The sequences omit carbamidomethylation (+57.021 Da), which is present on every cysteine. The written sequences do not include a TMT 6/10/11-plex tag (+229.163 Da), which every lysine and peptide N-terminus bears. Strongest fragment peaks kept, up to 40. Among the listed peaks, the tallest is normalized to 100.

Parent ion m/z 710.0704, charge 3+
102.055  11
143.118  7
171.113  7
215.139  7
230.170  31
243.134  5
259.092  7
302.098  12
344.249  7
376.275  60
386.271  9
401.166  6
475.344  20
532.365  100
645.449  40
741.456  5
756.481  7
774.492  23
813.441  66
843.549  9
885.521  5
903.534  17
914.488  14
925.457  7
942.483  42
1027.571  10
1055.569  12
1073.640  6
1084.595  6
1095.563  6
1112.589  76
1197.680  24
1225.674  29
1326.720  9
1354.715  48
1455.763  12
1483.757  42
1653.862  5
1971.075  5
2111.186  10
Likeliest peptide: RPNTDELGLEELGVK
Estimated confidence: high, 99%
Next best: none
Elemental formula: C87[13C]8H160N22[15N]2O30
Monoisotopic mass: 2127.1941 Da
Mass error: -2.2 ppm
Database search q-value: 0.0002
Observed mass: 2127.189 Da
Marked peaks: 102.055: immonium E; 143.118: int LG-CO; 171.113: int LG; 215.139: int EL-CO; 230.170: whole tag; 243.134: int EL; 259.092: int EE; 376.275: y1; 386.271: b1; 475.344: y2; 532.365: y3; 645.449: y4; 756.481: y5-H2O; 774.492: y5; 813.441: b5; 885.521: y6-H2O; 903.534: y6; 914.488: a6; 925.457: b6-NH3; 942.483: b6; 1027.571: a7; 1055.569: b7; 1073.640: y8; 1084.595: a8; 1095.563: b8-NH3; 1112.589: b8; 1197.680: a9; 1225.674: b9; 1326.720: a10; 1354.715: b10; 1455.763: a11; 1483.757: b11; 1653.862: b13

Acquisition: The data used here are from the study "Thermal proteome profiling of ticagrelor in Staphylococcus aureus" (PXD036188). The sample material stems from Staphylococcus aureus. Two-dimensional thermal proteome profiling (temperature and ticagrelor concentration) was used to find proteins whose stability or abundance changes when Staphylococcus aureus lysate or live cells are exposed to the antiplatelet drug ticagrelor. This was part of a study of drug combinations in Gram-positive bacteria, where ticagrelor synergised with cationic antibiotics. The sample: tmt mix: ticagrelor doses and temperatures (2D thermal proteome profiling). The sample was digested using trypsin. Recorded on Q Exactive.